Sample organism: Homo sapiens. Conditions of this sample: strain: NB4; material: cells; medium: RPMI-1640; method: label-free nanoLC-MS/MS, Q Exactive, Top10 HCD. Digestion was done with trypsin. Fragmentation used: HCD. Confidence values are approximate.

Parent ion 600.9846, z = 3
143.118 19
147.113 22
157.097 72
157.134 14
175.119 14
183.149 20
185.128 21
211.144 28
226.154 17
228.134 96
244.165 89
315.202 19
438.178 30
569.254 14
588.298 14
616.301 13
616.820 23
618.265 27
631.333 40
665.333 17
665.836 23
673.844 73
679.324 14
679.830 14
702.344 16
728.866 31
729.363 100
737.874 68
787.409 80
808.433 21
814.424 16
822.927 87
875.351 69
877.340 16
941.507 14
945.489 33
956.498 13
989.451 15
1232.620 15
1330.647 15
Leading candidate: [Carbamyl]-LAVQNSSLHDIQHAPK - firm, 99%
Elemental formula: C77H125N25O25 | Theoretical neutral mass: 1799.9278 Da | Matched intensity: 65% | Bond coverage: 10 of 15 | Source protein: TATA-binding protein-associated factor 172 (BTAF1, O14981) | Position in protein: 1600-1615 | Organism: Homo sapiens | Neutral mass: 1799.932 Da
Peak annotations: y1 147.113; y2 244.165; y3 315.202; y7 808.433; y8 945.489; y11++ 616.820; y12++ 673.844; y13++ 737.874; y14++ 787.409; y15++ 822.927; b1 157.097; b2 228.134; y2-H2O 226.154; y12-NH3++ 665.333; y13-H2O++ 728.866; y13-NH3++ 729.363; y12-NH3++ isotope 665.836